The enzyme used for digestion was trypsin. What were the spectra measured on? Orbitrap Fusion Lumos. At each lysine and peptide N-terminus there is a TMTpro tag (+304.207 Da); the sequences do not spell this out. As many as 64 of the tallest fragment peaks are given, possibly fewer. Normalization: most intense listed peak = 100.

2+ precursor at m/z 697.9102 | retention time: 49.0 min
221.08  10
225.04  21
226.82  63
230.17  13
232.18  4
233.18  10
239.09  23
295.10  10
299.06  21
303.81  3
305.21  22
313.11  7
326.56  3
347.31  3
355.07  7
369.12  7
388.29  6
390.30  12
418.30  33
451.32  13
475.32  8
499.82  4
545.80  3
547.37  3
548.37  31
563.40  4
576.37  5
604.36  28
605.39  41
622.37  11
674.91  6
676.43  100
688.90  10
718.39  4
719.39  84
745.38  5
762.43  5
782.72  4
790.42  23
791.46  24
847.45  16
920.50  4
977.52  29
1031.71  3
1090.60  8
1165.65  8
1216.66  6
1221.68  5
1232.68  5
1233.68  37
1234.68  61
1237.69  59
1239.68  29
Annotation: {"y1 +K": 451.32, "y2 +P": 548.37, "y3 +G": 605.39, "y4 +A": 676.43, "y5 +N[Deamidated]": 791.46, "y6 +E": 920.50, "y7 +G": 977.52, "b1 +L": 418.30, "b2 +G": 475.32, "b3 +E": 604.36, "b4 +N[Deamidated]": 719.39, "b5 +A": 790.42, "b6 +G": 847.45, "a1": 390.30, "a3": 576.37, "a5": 762.43, "p-H2O++": 688.90, "intact tag": 305.21}
Interpretation: LGEN[Deamidated]AGPK
Estimated confidence: confident
Runners-up: none in contention
Formula: C49[13C]14H105N11[15N]4O19; Theoretical neutral mass: 1393.8062 Da; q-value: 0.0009; Protein match: Energy-dependent translational throttle protein EttA (ettA, Q6MNC7); Organism: Bdellovibrio bacteriovorus; Neutral mass: 1393.806 Da; Order not shown by the fragments: none